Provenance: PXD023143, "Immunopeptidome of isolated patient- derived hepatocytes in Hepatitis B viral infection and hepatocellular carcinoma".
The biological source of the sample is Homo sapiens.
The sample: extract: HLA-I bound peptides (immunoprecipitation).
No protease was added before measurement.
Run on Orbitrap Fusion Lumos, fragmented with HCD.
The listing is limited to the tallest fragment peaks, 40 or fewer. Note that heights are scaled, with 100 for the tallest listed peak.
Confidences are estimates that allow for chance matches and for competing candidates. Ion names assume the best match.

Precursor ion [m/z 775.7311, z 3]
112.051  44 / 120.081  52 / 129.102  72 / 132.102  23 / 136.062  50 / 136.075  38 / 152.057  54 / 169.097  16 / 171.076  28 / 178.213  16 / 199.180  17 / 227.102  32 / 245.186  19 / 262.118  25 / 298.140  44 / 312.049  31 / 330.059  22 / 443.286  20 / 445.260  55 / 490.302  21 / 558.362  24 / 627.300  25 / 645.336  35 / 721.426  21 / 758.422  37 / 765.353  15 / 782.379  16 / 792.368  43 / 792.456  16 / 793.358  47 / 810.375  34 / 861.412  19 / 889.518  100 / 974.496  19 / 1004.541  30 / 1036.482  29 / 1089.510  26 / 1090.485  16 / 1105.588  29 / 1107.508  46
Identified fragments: imm. F at 120.081; y1 at 132.102; imm. Y at 136.075; int PA at 169.097; int PE at 227.102; y2 at 245.186; b2 at 262.118; int PEA at 298.140; y8(2+) at 445.260; y5 at 558.362; int PEAITD at 627.300; int PAYKGQ at 645.336; y6 at 721.426; a8 at 782.379; b8-H2O at 792.368; y7 at 792.456; b8-NH3 at 793.358; b8 at 810.375; y8 at 889.518; y9 at 1004.541; b10 at 1036.482; b11-H2O at 1089.510; b11-NH3 at 1090.485; y10 at 1105.588; b11 at 1107.508
Proposed peptide: FNTGLGGYPEAITDPAYKGQIL [99%]
PTMs: none
Share of listed intensity explained: 64%
Cleavages seen: 12 of 21
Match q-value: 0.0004
Protein match: Carbamoyl-phosphate synthase [ammonia], mitochondrial (CPS1, P31327)
Residues: 73-94
Taxon: Homo sapiens
Neutral mass: 2324.171 Da
Stretches of unproven order: F1-N2, T3-Y8, P9-E10, K18-Q20